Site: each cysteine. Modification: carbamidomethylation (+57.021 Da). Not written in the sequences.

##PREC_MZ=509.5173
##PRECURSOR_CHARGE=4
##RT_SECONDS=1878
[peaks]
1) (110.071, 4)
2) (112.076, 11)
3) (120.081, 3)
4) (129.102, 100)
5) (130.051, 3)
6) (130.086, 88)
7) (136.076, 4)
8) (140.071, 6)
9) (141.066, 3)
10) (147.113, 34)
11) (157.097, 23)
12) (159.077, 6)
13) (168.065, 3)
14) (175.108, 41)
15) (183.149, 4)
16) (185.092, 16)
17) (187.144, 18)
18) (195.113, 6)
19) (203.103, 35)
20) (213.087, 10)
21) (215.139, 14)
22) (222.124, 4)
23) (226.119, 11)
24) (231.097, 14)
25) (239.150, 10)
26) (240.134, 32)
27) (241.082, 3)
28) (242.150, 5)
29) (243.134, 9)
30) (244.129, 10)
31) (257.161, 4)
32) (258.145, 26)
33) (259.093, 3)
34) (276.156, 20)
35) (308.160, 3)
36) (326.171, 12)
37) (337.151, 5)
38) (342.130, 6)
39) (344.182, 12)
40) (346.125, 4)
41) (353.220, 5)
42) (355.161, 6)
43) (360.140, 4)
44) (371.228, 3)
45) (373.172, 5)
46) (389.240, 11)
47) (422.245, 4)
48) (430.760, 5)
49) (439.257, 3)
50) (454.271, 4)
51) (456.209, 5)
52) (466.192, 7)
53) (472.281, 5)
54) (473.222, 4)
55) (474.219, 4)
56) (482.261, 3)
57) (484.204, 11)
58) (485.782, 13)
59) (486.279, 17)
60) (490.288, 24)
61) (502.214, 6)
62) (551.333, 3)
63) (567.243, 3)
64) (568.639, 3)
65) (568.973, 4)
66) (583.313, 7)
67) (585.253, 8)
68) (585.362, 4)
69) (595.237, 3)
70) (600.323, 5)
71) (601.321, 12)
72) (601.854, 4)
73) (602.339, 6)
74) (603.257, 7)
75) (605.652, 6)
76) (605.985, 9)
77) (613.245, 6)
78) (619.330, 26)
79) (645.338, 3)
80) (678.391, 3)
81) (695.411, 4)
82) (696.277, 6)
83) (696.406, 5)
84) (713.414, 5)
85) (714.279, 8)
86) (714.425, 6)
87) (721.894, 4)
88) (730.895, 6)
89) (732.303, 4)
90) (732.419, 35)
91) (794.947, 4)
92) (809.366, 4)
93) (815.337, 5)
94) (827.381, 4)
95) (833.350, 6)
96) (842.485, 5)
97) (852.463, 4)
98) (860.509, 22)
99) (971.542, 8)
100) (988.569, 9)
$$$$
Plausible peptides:
- TTEDKEETIQKLETLEK, 0.99
Modified residues: none | Formula: C86H147N21O35 | Precursor mass error: +1.6 ppm | Intensity explained: 72% | Cleavages seen: 15 of 16 | Observed mass: 2034.040 Da | Stretches of unproven order: none
Assigned peaks: 129.102 -> y1-H2O | 130.086 -> y1-NH3 | 147.113 -> y1 | 175.108 -> a2 | 185.092 -> b2-H2O | 187.144 -> int. TI-CO | 203.103 -> b2 | 213.087 -> int. TE-H2O | 215.139 -> int. TI | 231.097 -> int. TE | 241.082 -> int. EE-H2O | 242.150 -> int. IQ | 243.134 -> int. LE | 244.129 -> int. DK | 257.161 -> int. QK | 258.145 -> y2-H2O | 259.093 -> int. EE | 276.156 -> y2 | 326.171 -> int. ETI-H2O | 342.130 -> int. EET-H2O | 344.182 -> int. ETI | 346.125 -> int. TED | 355.161 -> int. EDK-H2O | 360.140 -> int. EET | 371.228 -> y3-H2O | 373.172 -> int. EDK | 389.240 -> y3 | 422.245 -> y7-NH3(2+) | 430.760 -> y7(2+) | 472.281 -> y4-H2O | 473.222 -> int. EETI | 474.219 -> int. TEDK | 485.782 -> y8-H2O(2+) | 486.279 -> y8-NH3(2+) | 490.288 -> y4 | 502.214 -> int. EDKE | 551.333 -> y9(2+) | 568.639 -> y14(3+) | 568.973 -> y14(3+) isotope | 601.321 -> y5-H2O | 601.854 -> y10(2+) | 619.330 -> y5 | 645.338 -> y16(3+) | 721.894 -> y12-H2O(2+) | 730.895 -> y12(2+) | 732.419 -> y6 | 794.947 -> y13(2+) | 815.337 -> b7-H2O | 833.350 -> b7 | 852.463 -> y14(2+) | 860.509 -> y7 | 971.542 -> y8-NH3 | 988.569 -> y8

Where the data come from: The sample: run type: standard. Acquired with HCD fragmentation. Material: synthetic peptides.